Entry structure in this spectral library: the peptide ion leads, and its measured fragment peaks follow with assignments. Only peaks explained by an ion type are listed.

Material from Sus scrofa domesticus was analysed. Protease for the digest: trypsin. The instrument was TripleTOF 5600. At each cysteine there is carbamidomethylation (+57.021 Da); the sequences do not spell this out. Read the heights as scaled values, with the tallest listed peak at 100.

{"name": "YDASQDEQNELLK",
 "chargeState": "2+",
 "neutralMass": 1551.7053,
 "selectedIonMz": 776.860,
 "msms": [[136.074,32,"immonium Y"],[147.115,7,"y1"],[159.075,4,"internal-AS"],[251.100,44,"a2"],[260.195,18,"y2"],[279.096,81,"b2"],[350.130,31,"b3"],[357.178,8,"internal-NEL"],[373.280,18,"y3"],[419.157,12,"b4-18"],[437.161,11,"b4"],[502.326,7,"y4"],[547.215,9,"b5-18"],[549.773,7,"y9-18^2"],[565.234,6,"b5"],[593.794,6,"y10-17^2"],[602.295,6,"y10^2"],[616.367,23,"y5"],[662.242,11,"b6-18"],[680.241,7,"b6"],[744.421,29,"y6"],[809.280,6,"b7"],[855.453,8,"y7-18"],[873.466,37,"y7"],[988.495,100,"y8"],[1098.538,4,"y9-18"],[1099.546,22,"y9-17"],[1116.546,49,"y9"],[1162.434,4,"b10-18"],[1180.436,8,"b10"],[1203.591,69,"y10"],[1256.636,4,"y11-18"],[1257.584,12,"y11-17"],[1274.616,43,"y11"],[1293.531,14,"b11"],[1389.654,24,"y12"]]}
Estimated confidence: confident, 99%